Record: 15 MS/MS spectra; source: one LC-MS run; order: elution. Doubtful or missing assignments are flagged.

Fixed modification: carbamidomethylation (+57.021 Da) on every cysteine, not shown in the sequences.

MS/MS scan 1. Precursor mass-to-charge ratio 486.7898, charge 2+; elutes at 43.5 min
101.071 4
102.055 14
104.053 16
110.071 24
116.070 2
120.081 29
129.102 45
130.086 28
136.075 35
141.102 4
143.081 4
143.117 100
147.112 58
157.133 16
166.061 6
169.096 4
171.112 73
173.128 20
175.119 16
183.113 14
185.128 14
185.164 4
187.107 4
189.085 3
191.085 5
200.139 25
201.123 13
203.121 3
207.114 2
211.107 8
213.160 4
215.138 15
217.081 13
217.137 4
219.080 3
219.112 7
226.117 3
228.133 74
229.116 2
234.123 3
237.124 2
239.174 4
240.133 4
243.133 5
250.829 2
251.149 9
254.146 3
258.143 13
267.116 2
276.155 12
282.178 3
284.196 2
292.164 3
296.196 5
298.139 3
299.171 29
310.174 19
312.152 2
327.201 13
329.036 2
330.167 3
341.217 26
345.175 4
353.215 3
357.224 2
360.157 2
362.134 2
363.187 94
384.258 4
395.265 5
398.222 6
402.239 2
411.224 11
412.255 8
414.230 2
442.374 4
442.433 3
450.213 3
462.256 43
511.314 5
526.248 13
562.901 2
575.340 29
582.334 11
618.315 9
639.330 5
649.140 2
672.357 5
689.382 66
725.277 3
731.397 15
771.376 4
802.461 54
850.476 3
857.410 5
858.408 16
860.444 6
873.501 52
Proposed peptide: VALNLVSEK (prob. 99%)
Modified residues: none
Calculated monoisotopic mass: 971.5651 Da
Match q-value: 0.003
Measured neutral mass: 971.565 Da
Cleavage: one end was not made by the enzyme
Residues whose order the peaks leave open: none
Peak identities: 102.055 [imm E], 129.102 [y1-H2O], 130.086 [y1-NH3], 143.117 [a2], 147.112 [y1], 157.133 [int(AL-CO)], 169.096 [int(VS-H2O)], 171.112 [b2], 185.128 [int(AL)], 185.164 [int(LV-CO)], 187.107 [int(VS)], 189.085 [int(SE-CO)], 200.139 [int(LN-CO)], 213.160 [int(LV)], 217.081 [int(SE)], 228.133 [int(LN)], 258.143 [y2-H2O], 276.155 [y2], 284.196 [b3], 299.171 [int(ALN)], 327.201 [int(NLV)], 341.217 [int(LNL)], 345.175 [y3-H2O], 363.187 [y3], 412.255 [int(ALNL)], 462.256 [y4], 575.340 [y5], 672.357 [y6-NH3], 689.382 [y6], 802.461 [y7], 873.501 [y8]

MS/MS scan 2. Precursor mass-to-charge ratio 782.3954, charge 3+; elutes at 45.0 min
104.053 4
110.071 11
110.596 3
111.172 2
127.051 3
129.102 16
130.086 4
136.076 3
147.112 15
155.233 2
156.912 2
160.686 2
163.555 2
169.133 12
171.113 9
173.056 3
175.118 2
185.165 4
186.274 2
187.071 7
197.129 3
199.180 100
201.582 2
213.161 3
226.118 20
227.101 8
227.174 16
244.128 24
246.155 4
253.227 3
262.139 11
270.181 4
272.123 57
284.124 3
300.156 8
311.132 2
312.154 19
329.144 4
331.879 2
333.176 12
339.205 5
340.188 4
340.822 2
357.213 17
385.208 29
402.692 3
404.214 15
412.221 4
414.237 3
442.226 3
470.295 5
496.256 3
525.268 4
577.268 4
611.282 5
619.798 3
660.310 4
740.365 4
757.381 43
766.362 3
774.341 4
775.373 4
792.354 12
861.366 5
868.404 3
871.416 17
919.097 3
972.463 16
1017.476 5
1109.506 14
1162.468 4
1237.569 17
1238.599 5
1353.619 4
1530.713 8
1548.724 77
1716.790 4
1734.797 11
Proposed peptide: LIN[+0.9840]GVIGEPVDGAHTNPQQAADK (prob. 95%)
Modified residues: deamidation on N3
Calculated monoisotopic mass: 2344.1659 Da
Measured neutral mass: 2344.164 Da
Residues whose order the peaks leave open: N3-I6, G7-E8, P9-D11, G12-H14, P17-Q19
Peak identities: 110.071 [imm H], 129.102 [y1-H2O], 130.086 [y1-NH3], 147.112 [y1], 169.133 [int(PV-CO)], 171.113 [int(IG)], 173.056 [int(N[+0.9840]G)], 185.165 [int(VI-CO)], 187.071 [int(GE)], 197.129 [int(PV)], 199.180 [a2], 213.161 [int(VI)], 226.118 [int(PQ)], 227.101 [int(EP)], 227.174 [b2], 244.128 [y2-H2O], 262.139 [y2], 270.181 [int(GVI)], 272.123 [int(N[+0.9840]GV)], 284.124 [int(GEP)], 300.156 [int(IGE)], 312.154 [int(PVD)], 333.176 [y3], 385.208 [int(IN[+0.9840]GV)], 404.214 [y4], 577.268 [int(PVDGAH)], 740.365 [y7-NH3], 757.381 [y7], 766.362 [y15-NH3(2+)], 871.416 [y8], 972.463 [y9], 1237.569 [y12], 1530.713 [y15-H2O], 1548.724 [y15], 1716.790 [y17-H2O], 1734.797 [y17]

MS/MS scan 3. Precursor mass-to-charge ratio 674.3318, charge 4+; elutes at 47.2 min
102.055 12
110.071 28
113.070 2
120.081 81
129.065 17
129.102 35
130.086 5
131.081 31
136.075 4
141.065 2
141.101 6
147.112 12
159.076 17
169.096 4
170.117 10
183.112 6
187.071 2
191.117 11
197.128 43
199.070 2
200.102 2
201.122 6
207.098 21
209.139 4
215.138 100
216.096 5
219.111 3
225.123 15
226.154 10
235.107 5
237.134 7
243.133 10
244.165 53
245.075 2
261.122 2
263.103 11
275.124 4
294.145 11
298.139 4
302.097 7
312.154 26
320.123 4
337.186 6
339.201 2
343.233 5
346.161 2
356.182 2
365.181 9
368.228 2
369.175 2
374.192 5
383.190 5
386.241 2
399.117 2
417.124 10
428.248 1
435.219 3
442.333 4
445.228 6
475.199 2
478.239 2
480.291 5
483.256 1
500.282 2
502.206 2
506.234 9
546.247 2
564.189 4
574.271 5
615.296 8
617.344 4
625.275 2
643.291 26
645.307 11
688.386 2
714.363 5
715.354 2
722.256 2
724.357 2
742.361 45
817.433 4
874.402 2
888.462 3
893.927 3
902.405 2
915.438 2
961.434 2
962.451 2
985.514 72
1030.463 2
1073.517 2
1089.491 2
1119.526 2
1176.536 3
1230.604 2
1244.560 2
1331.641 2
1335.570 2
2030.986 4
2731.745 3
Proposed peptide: EISAFDGEDIKGVTNMPAEAHHVPK selected as M+2 (prob. 99%)
Modified residues: none
Calculated monoisotopic mass: 2691.2963 Da
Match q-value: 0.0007
Measured neutral mass: 2693.298 Da (M+2 peak)
Residues whose order the peaks leave open: E1-I2, S3-V13, N15-M16
Peak identities: 102.055 [a1], 110.071 [imm H], 120.081 [imm F], 129.102 [y1-H2O], 130.086 [y1-NH3], 131.081 [int(SA-CO)], 141.065 [int(SA-H2O)], 141.101 [int(PA-CO)], 147.112 [y1], 159.076 [int(SA)], 169.096 [int(PA)], 183.112 [int(IS-H2O)], 187.071 [int(GE)], 191.117 [int(AF-CO)], 197.128 [int(VP)], 201.122 [int(IS)], 209.139 [int(HV-CO)], 215.138 [a2], 216.096 [int(TN)], 219.111 [int(AF)], 225.123 [b2-H2O], 226.154 [y2-H2O], 235.107 [int(FD-CO)], 237.134 [int(HV)], 243.133 [b2], 244.165 [y2], 245.075 [int(ED)], 263.103 [int(FD)], 275.124 [int(HH)], 298.139 [int(PAE)], 302.097 [int(DGE)], 312.154 [b3-H2O], 320.123 [int(FDG)], 343.233 [y3], 346.161 [int(AHH)], 369.175 [int(PAEA)], 374.192 [int(HHV)], 383.190 [b4-H2O], 386.241 [int(KGVT)], 417.124 [int(DGED)], 445.228 [int(AHHV)], 475.199 [int(EAHH)], 480.291 [y4], 506.234 [int(PAEAH)], 617.344 [y5], 643.291 [int(PAEAHH)], 688.386 [y6], 817.433 [y7], 888.462 [y8], 893.927 [b17-H2O(2+)], 985.514 [y9], 1230.604 [y11], 1244.560 [b12-H2O], 1331.641 [y12]

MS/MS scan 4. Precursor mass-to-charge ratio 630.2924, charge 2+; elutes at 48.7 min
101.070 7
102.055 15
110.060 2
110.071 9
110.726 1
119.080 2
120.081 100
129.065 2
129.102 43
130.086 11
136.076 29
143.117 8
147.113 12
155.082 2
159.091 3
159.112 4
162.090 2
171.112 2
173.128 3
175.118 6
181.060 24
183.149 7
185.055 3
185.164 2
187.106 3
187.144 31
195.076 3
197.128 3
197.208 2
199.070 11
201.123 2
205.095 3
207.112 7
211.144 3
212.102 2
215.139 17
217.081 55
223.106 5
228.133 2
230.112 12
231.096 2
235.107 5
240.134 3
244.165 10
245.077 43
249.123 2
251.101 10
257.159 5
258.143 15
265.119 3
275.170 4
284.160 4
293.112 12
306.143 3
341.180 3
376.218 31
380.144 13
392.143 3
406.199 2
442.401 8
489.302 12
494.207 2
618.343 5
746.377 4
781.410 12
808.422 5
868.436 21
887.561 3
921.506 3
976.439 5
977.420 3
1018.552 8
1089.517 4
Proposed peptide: DEFSYEITQK (prob. 99%)
Modified residues: none
Calculated monoisotopic mass: 1258.5717 Da
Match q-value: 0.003
Measured neutral mass: 1258.570 Da
Cleavage: one end was not made by the enzyme
Residues whose order the peaks leave open: D1-E2
Peak identities: 101.070 [imm Q], 102.055 [imm E], 120.081 [imm F], 129.102 [y1-H2O], 130.086 [y1-NH3], 136.076 [imm Y], 147.113 [y1], 187.144 [int(IT-CO)], 197.128 [int(IT-H2O)], 207.112 [int(FS-CO)], 212.102 [int(TQ-H2O)], 215.139 [int(IT)], 217.081 [a2], 223.106 [int(SY-CO)], 230.112 [int(TQ)], 235.107 [int(FS)], 245.077 [b2], 251.101 [int(SY)], 257.159 [y2-H2O], 258.143 [y2-NH3], 265.119 [int(YE-CO)], 275.170 [y2], 293.112 [int(YE)], 376.218 [y3], 380.144 [int(SYE)], 392.143 [b3], 406.199 [int(YEI)], 489.302 [y4], 618.343 [y5], 781.410 [y6], 868.436 [y7]

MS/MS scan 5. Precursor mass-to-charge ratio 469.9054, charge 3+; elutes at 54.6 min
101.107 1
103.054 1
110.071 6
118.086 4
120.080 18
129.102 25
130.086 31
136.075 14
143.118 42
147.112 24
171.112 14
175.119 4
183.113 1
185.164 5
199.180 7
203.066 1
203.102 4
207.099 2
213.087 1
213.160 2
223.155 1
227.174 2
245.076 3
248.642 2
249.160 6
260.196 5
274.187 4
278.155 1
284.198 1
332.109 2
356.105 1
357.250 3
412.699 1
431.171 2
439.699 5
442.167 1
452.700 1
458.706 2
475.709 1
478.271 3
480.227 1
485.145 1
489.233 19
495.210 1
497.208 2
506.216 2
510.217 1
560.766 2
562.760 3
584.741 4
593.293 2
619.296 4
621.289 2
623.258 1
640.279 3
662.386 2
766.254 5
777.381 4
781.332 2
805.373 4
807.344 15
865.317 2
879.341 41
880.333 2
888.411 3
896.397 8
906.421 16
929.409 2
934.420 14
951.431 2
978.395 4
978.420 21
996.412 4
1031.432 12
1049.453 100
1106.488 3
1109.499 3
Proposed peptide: AVLLDAPSEDVIK, carrying a calcium ion in place of two protons (+37.947 Da) at an undetermined site (prob. 90%)
Measured neutral mass: 1406.694 Da
Peak identities: 101.107 [imm K], 129.102 [y1-H2O], 130.086 [y1-NH3], 143.118 [a2], 147.112 [y1], 171.112 [b2], 185.164 [int(VL-CO)], 199.180 [int(LL-CO)], 213.160 [int(VL)], 227.174 [int(LL)], 245.076 [int(ED)], 260.196 [y2], 284.198 [b3], 332.109 [int(SED)], 497.208 [y9-H2O(2+)], 506.216 [y9(2+)], 562.760 [y10(2+)], 593.293 [a6], 619.296 [y11(2+)], 621.289 [b6], 777.381 [a8], 805.373 [b8], 906.421 [a9], 934.420 [b9], 1031.432 [b10-H2O], 1049.453 [b10], 1106.488 [y10-H2O]

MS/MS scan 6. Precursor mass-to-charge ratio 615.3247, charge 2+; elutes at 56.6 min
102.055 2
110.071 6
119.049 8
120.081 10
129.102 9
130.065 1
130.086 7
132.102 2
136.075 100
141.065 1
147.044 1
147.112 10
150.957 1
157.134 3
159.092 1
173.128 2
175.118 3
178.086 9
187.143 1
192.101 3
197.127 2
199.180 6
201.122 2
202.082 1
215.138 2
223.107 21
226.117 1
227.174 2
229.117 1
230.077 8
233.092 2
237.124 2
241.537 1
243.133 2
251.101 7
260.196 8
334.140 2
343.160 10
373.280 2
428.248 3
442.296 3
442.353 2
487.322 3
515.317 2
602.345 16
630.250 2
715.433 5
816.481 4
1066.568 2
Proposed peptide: YSYTLN[+0.9840]NILK (prob. 90%); else YSYTLNN[+0.9840]ILK (prob. 5%)
The doubt is over which residue is modified.
Modified residues: deamidation on N6
Calculated monoisotopic mass: 1228.6340 Da
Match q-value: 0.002
Measured neutral mass: 1228.635 Da
Residues whose order the peaks leave open: none
Peak identities, taking the likeliest candidate: 129.102 [y1-H2O], 130.086 [y1-NH3], 136.075 [imm Y], 147.112 [y1], 187.143 [int(TL-CO)], 197.127 [int(TL-H2O)], 199.180 [int(IL-CO)], 201.122 [int(LN[+0.9840]-CO)], 202.082 [int(N[+0.9840]N-CO)], 215.138 [int(TL)], 223.107 [a2], 227.174 [int(IL)], 229.117 [int(LN[+0.9840])], 230.077 [int(N[+0.9840]N)], 233.092 [b2-H2O], 251.101 [b2], 260.196 [y2], 343.160 [int(LN[+0.9840]N)], 373.280 [y3], 487.322 [y4], 602.345 [y5], 715.433 [y6], 816.481 [y7], 1066.568 [y9]

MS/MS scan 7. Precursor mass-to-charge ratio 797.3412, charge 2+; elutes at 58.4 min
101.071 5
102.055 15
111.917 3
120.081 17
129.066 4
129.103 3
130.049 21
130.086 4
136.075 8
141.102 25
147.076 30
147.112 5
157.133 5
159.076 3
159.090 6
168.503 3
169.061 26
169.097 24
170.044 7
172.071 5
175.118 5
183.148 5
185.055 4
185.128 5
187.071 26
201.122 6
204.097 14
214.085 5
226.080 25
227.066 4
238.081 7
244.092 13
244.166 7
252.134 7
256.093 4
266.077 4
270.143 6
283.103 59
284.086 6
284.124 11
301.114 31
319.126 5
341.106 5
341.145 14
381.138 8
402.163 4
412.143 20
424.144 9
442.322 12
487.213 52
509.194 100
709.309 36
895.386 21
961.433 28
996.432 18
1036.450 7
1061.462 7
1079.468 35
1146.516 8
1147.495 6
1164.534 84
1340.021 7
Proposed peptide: EGNEPATWSIPADGQ, carrying a sodium ion in place of a proton (+21.982 Da) at an undetermined site (prob. 90%)
Measured neutral mass: 1592.668 Da
Peak identities: 101.071 [imm Q], 102.055 [a1], 129.066 [y1-H2O], 130.049 [y1-NH3], 141.102 [int(PA-CO)], 147.076 [y1], 159.076 [a2], 159.090 [imm W], 169.061 [b2-H2O], 169.097 [int(PA)], 172.071 [int(GN)], 187.071 [b2], 201.122 [int(SI)], 204.097 [y2], 226.080 [int(NE-H2O)], 244.092 [int(NE)], 252.134 [int(PAT-H2O)], 270.143 [int(PAT)], 283.103 [b3-H2O], 284.086 [b3-NH3], 301.114 [b3], 341.106 [y3], 341.145 [int(NEP)], 412.143 [y4], 509.194 [y5], 709.309 [y7], 895.386 [y8], 996.432 [y9], 1146.516 [y11-H2O], 1147.495 [y11-NH3], 1164.534 [y11]

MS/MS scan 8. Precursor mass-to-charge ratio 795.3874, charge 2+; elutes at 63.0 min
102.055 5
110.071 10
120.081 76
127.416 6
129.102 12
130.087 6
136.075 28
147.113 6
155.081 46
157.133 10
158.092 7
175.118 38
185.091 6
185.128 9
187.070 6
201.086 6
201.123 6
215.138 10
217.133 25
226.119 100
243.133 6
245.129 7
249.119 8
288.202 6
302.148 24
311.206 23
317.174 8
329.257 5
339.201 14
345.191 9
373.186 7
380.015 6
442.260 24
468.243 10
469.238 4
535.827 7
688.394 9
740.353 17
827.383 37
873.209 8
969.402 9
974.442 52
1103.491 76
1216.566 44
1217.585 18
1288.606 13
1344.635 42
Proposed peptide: FPGALEFSSTETFR selected as M+1 (prob. 99%)
Modified residues: none
Calculated monoisotopic mass: 1587.7569 Da
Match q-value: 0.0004
Measured neutral mass: 1588.760 Da (M+1 peak)
Residues whose order the peaks leave open: F1-P2, S9-F13
Peak identities: 102.055 [imm E], 120.081 [imm F], 155.081 [int(PG)], 157.133 [int(AL-CO)], 158.092 [y1-NH3], 175.118 [y1], 185.128 [int(AL)], 215.138 [int(LE-CO)], 217.133 [a2], 226.119 [int(PGA)], 243.133 [int(LE)], 245.129 [b2], 302.148 [b3], 339.201 [int(PGAL)], 345.191 [a4], 373.186 [b4], 468.243 [int(PGALE)], 740.353 [y6], 827.383 [y7], 974.442 [y8], 1103.491 [y9], 1216.566 [y10], 1344.635 [y12]

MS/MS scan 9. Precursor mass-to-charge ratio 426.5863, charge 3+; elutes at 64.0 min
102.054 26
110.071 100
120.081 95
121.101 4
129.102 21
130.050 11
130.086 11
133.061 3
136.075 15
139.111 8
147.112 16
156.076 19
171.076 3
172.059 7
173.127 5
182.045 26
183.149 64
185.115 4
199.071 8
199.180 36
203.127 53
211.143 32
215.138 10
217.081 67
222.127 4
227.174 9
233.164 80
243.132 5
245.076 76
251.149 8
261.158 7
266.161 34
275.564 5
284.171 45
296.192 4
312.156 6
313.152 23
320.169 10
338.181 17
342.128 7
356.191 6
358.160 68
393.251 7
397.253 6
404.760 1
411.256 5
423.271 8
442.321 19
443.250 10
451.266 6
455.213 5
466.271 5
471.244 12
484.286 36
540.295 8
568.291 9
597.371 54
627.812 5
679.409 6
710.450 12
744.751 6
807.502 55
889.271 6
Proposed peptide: S[+27.9949]EIIPIISLHK (prob. 40%); else [+27.9949]-SEIIPIISLHK (prob. 40%)
The doubt is over which residue is modified.
Measured neutral mass: 1276.737 Da
Peak identities, taking the likeliest candidate: 102.054 [imm E], 110.071 [imm H], 129.102 [y1-H2O], 130.086 [y1-NH3], 147.112 [y1], 183.149 [int(IP-CO)], 199.180 [int(II-CO)], 211.143 [int(IP)], 215.138 [int(EI-CO)], 217.081 [a2], 227.174 [int(II)], 243.132 [int(EI)], 245.076 [b2], 251.149 [int(LH)], 266.161 [y2-H2O], 284.171 [y2], 320.169 [int(SLH-H2O)], 338.181 [int(SLH)], 358.160 [b3], 397.253 [y3], 411.256 [int(PIIS)], 443.250 [a4], 451.266 [int(ISLH)], 466.271 [y4-H2O], 471.244 [b4], 484.286 [y4], 568.291 [b5], 597.371 [y5], 710.450 [y6], 807.502 [y7]

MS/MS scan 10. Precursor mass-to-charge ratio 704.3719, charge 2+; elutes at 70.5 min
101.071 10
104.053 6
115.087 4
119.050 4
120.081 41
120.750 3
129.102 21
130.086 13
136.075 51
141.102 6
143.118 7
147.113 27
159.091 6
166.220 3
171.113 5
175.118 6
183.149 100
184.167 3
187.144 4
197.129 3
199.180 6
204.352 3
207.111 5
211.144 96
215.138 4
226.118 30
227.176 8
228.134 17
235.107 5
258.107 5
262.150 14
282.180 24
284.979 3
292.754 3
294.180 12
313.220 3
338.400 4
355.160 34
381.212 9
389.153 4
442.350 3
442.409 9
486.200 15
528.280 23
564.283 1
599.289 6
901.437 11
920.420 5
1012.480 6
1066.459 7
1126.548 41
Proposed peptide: PLAPQEMLFSFK (prob. 99%)
Modified residues: none
Calculated monoisotopic mass: 1406.7268 Da
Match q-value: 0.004
Measured neutral mass: 1406.729 Da
Cleavage: one end was not made by the enzyme
Residues whose order the peaks leave open: P1-L2, P4-L8
Peak identities: 101.071 [imm Q], 104.053 [imm M], 120.081 [imm F], 129.102 [y1-H2O], 130.086 [y1-NH3], 147.113 [y1], 183.149 [a2], 207.111 [int(FS-CO)], 211.144 [b2], 226.118 [int(PQ)], 235.107 [int(FS)], 258.107 [int(QE)], 282.180 [b3], 294.180 [y2], 355.160 [int(PQE)], 381.212 [y3], 486.200 [int(PQEM)], 528.280 [y4], 1012.480 [y8-NH3], 1126.548 [y9]

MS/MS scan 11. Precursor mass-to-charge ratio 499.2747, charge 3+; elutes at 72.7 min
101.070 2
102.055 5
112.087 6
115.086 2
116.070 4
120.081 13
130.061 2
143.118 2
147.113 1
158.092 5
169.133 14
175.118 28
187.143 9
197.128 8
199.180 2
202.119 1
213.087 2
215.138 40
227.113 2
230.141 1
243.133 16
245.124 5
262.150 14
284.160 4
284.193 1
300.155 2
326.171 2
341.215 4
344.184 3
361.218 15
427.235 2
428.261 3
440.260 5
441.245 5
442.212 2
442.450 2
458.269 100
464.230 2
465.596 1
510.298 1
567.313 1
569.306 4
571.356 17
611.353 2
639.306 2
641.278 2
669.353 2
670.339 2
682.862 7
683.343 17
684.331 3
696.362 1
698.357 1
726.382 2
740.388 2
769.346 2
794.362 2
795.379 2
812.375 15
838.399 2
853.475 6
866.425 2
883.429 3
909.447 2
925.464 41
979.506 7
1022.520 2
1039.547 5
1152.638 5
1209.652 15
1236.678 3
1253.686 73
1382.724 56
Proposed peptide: IETILAFDIPVSR + a sodium ion in place of a proton (+21.982 Da) (site open) (prob. 90%)
Measured neutral mass: 1494.802 Da
Peak identities: 102.055 [imm E], 112.087 [imm R-NH3], 120.081 [imm F], 158.092 [y1-NH3], 169.133 [int(PV-CO)], 175.118 [y1], 197.128 [int(PV)], 215.138 [a2], 243.133 [b2], 245.124 [y2-NH3], 262.150 [y2], 284.160 [int(PVS)], 326.171 [b3-H2O], 344.184 [b3], 361.218 [y3], 440.260 [y4-H2O], 441.245 [y4-NH3], 458.269 [y4], 571.356 [y5], 682.862 [y12-H2O(2+)], 683.343 [y12-NH3(2+)], 838.399 [y7-NH3], 909.447 [y8-NH3], 925.464 [b8], 1022.520 [y9-NH3], 1039.547 [y9], 1152.638 [y10], 1253.686 [y11], 1382.724 [y12]

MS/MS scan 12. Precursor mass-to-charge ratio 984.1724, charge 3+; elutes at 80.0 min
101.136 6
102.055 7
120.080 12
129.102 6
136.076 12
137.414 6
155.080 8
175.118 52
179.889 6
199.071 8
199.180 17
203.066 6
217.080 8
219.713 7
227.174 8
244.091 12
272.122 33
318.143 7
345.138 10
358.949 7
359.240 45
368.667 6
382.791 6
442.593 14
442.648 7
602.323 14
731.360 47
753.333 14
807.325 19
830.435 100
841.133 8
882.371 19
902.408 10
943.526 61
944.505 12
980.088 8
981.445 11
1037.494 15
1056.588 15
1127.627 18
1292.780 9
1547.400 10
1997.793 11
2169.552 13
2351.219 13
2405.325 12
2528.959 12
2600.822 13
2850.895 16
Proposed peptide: ILPGYSFN[+0.9840]GTIVTGADSEALIVEQDAIR (prob. 90%)
Modified residues: deamidation on N8
Calculated monoisotopic mass: 2949.4971 Da
Measured neutral mass: 2949.495 Da
Residues whose order the peaks leave open: P3-E18, Q24-D25, A26-I27
Peak identities: 102.055 [imm E], 120.080 [imm F], 136.076 [imm Y], 155.080 [int(PG)], 175.118 [y1], 199.071 [int(SE-H2O)], 199.180 [a2], 203.066 [int(DS)], 217.080 [int(SE)], 227.174 [b2], 244.091 [int(QD)], 318.143 [int(PGY)], 345.138 [int(TGAD)], 359.240 [y3], 602.323 [y5], 731.360 [y6], 830.435 [y7], 943.526 [y8], 1056.588 [y9], 1127.627 [y10]

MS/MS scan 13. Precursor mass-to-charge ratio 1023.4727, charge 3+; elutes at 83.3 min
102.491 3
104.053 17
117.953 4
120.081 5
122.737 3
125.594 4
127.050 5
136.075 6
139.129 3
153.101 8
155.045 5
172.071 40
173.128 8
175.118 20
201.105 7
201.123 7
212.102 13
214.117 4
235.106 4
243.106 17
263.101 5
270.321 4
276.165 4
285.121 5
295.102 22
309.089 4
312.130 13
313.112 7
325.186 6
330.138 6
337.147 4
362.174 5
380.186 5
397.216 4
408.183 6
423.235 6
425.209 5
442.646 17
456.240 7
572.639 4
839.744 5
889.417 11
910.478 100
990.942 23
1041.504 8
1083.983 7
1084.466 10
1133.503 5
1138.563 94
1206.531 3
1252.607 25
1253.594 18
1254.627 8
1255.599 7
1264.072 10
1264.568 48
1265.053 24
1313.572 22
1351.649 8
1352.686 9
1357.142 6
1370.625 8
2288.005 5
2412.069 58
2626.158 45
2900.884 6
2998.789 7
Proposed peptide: GNASLVDFVADSDSSMVVNPMPNLYFTR + a sodium ion in place of a proton (+21.982 Da) (site open) (prob. 90%)
Measured neutral mass: 3067.396 Da
Peak identities: 104.053 [imm M], 120.081 [imm F], 136.075 [imm Y], 155.045 [b2-NH3], 172.071 [b2], 173.128 [int(SL-CO)], 175.118 [y1], 201.123 [int(SL)], 212.102 [int(NP)], 214.117 [int(VN)], 235.106 [int(DF-CO)], 243.106 [b3], 263.101 [int(DF)], 276.165 [y2], 312.130 [b4-H2O], 313.112 [b4-NH3], 325.186 [int(PNL)], 330.138 [b4], 423.235 [y3], 425.209 [b5-H2O], 910.478 [y7], 1041.504 [y8], 1138.563 [y9], 1206.531 [y21(2+)], 1252.607 [y10], 1264.072 [y22(2+)], 1313.572 [b13], 1351.649 [y11], 2412.069 [y21], 2626.158 [y23]

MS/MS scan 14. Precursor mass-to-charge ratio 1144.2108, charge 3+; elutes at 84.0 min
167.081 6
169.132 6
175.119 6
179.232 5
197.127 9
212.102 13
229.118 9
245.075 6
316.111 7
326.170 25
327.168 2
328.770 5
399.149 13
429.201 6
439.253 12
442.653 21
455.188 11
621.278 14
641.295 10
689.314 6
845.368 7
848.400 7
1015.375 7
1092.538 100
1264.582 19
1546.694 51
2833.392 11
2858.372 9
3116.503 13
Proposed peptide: IDEATPSMPVEILGLEGMPNAGDPFQVTESER selected as M+1 (prob. 90%)
Modified residues: none
Calculated monoisotopic mass: 3428.6116 Da
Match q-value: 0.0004
Measured neutral mass: 3429.611 Da (M+1 peak)
Residues whose order the peaks leave open: I1-D2, E3-A4, T5-M8, P9-M18, P19-A21, G22-D23, P24-F25, Q26-V27, T28-E31
Peak identities: 169.132 [int(PV-CO)], 175.119 [y1], 197.127 [int(PV)], 212.102 [int(PN)], 229.118 [b2], 245.075 [int(DE)], 316.111 [int(DEA)], 326.170 [int(PVE)], 429.201 [b4], 439.253 [int(PVEI)], 455.188 [int(PNAGD)], 621.278 [y5], 641.295 [int(PSMPVE)], 845.368 [b8], 848.400 [y7], 1092.538 [y9], 1264.582 [y11], 1546.694 [y14]

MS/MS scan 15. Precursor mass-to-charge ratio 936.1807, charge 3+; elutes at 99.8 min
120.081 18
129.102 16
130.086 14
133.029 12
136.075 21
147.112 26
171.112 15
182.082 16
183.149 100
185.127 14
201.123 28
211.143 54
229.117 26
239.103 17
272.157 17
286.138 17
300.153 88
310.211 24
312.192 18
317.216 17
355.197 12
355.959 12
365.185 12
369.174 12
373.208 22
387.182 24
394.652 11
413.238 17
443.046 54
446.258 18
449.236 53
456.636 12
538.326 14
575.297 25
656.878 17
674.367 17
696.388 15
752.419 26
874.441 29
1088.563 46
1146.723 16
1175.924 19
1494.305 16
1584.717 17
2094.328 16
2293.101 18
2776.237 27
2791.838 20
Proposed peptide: N[+0.9840]GLTPIVLDVDPLTGLVTLEAVEEGIK (prob. 85%)
Modified residues: deamidation on N1
Calculated monoisotopic mass: 2805.5263 Da
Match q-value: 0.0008
Measured neutral mass: 2805.520 Da
Residues whose order the peaks leave open: N1-L3, P5-V7, L8-V17, T18-L19, G25-I26
Peak identities: 129.102 [y1-H2O], 130.086 [y1-NH3], 147.112 [y1], 272.157 [int(GLT)], 286.138 [b3], 300.153 [int(EAV)], 310.211 [int(PIV)], 317.216 [y3], 369.174 [b4-H2O], 373.208 [y7(2+)], 387.182 [b4], 413.238 [int(LEAV)], 446.258 [y4], 575.297 [y5], 674.367 [y6], 696.388 [b7], 874.441 [y8], 1088.563 [y10]

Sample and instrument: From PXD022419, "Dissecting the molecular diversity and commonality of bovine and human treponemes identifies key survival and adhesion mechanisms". Sample conditions: material: cell pellet. The proteins underwent trypsin digestion. Mass spectrometer: Q Exactive.